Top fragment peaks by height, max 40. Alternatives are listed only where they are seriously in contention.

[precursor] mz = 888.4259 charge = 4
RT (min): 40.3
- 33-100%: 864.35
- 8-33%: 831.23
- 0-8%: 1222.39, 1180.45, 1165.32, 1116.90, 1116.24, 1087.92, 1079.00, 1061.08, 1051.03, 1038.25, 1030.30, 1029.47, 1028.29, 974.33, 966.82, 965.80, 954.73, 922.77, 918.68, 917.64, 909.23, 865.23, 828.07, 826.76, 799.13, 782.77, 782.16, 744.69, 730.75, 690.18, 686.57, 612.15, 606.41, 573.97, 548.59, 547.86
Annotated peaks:
p-98^4	864.35
y22-98^3 or y14-98^2	831.23
y16-98^2	917.64
b21^2	1180.45
y20^2	1165.32
y17-98^2	974.33
y16^2	966.82
y15^2	909.23
Putative peptide: DQKGELQYFIGVQLDGSDHVEPLQNRLS[+79.9663]ER - 0.60; DQKGELQYFIGVQLDGS[+79.9663]DHVEPLQNRLSER - 0.10
Positional isomers that this scan does not fully resolve.

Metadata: Species: Arabidopsis thaliana. Sample details: material: recombinant phototropin2 protein; genotype: wild type Phot2. Proteolysis: trypsin. The mass spectrometer used was LTQ Orbitrap, with CID as the fragmentation method. Fragment m/z values are accurate only to about 0.5.